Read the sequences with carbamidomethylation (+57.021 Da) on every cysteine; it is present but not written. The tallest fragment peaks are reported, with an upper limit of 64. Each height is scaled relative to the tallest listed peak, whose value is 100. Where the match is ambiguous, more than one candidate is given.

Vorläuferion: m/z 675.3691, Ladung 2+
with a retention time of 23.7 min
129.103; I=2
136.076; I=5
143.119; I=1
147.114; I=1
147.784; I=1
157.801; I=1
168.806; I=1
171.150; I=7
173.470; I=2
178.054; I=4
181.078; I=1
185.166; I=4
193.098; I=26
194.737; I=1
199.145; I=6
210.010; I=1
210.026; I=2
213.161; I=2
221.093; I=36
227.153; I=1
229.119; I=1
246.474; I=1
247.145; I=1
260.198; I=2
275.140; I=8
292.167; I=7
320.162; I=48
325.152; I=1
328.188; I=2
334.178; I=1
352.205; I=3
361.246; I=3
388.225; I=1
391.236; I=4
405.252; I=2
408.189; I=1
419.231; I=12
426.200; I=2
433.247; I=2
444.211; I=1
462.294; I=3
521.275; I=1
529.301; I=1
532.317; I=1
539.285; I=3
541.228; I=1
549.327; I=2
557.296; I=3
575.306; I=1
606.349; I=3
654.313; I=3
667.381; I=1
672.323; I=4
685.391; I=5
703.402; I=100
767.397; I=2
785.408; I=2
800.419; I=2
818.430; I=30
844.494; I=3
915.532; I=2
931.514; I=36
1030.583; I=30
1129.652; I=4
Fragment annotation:
147.11	y1
260.20	y2
361.25	y3
462.29	y4
549.33	y5
606.35	y6
703.40	y7
352.21	y7^2+
818.43	y8
931.51	y9
1030.58	y10
1129.65	y11
221.09	b2
320.16	b3
419.23	b4
532.32	b5
129.10	y1-18
685.39	y7-18
800.42	y8-18
193.10	a2
292.17	a3
391.24	a4
171.15	int(VV-28)
185.17	int(VI-28)
199.15	int(VV)
213.16	int(VI)
229.12	int(ID)
328.19	int(VID)
444.21	int(PGSTT)
557.30	int(PGSTTL)
136.08	immonium Y
Best candidate: GYVVIDPGSTTLK
Conf.: 0.99
PTMs: none; Molecular formula: C61H100N14O20; Monoisotopic mass: 1348.7238 Da; Mass error: -0.1 ppm; Bonds covered: 11 of 12; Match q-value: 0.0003; Protein match: DNA-directed RNA polymerase subunit beta' (rpoC, Q1Q127); Residues: 138-150; Organism: Kuenenia stuttgartiensis; Neutral mass: 1348.724 Da; Specificity: one end was not made by the enzyme; Stretches of unproven order: G1-Y2

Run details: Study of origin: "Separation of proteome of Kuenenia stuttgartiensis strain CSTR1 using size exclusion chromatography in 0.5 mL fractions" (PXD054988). Taxon: Candidatus Kuenenia stuttgartensis. The protease here was trypsin. Acquisition details: instrument Orbitrap Fusion, fragmentation HCD.